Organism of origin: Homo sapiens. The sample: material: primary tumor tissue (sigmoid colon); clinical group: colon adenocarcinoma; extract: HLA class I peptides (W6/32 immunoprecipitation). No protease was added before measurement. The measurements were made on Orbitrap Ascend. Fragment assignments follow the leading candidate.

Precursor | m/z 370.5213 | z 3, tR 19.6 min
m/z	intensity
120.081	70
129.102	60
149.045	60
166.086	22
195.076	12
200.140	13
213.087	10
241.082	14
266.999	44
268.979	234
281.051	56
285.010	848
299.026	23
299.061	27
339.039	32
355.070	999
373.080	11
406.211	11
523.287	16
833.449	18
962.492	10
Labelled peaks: 166.086 -> y1, 523.287 -> y5, 833.449 -> y8-H2O, 962.492 -> y9-H2O, 241.082 -> b2-H2O, 120.081 -> imm. F
First choice: EEEAKAKGTF
Assignment confidence: weak
Precursor neutral mass: 1108.542 Da